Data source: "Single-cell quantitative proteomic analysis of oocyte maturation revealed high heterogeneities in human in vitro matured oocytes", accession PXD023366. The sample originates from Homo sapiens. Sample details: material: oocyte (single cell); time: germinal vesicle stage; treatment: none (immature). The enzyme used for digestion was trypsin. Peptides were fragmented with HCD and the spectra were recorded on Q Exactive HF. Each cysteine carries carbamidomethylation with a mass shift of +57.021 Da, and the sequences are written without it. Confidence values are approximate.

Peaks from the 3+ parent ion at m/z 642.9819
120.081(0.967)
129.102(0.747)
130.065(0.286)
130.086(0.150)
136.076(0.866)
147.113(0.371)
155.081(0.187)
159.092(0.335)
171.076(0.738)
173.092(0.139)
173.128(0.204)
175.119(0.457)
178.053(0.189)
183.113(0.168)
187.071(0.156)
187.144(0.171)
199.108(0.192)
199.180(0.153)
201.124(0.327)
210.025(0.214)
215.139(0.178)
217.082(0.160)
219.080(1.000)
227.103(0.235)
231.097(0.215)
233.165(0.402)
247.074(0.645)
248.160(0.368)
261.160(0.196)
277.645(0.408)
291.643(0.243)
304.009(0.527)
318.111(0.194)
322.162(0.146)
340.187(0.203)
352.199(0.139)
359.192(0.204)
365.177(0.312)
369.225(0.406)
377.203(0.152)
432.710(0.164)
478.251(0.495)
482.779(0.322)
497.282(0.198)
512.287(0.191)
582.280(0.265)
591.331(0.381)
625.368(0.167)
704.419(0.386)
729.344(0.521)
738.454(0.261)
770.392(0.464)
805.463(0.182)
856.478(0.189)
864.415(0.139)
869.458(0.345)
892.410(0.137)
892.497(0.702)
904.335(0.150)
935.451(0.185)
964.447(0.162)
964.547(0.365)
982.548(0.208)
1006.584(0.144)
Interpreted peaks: y1-H2O = 129.10, y1-NH3 = 130.09, y1 = 147.11, a2 = 219.08, b2 = 247.07, y2 = 248.16, b3 = 318.11, y3-H2O = 359.19, y3 = 377.20, y4 = 478.25, y5 = 591.33, y6 = 704.42, y7 = 805.46, y8 = 892.50, b9-H2O = 904.34
Ranking: {"DMATETDASLSTLLTETK": 0.99}
Mods: none | Theoretical neutral mass: 1925.9140 Da | Bonds covered: 10 of 17 | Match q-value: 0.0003 | Source protein: Tudor and KH domain-containing protein (TDRKH, Q9Y2W6) | Position in protein: 511-528 | Protein's organism: Homo sapiens | Neutral mass: 1925.924 Da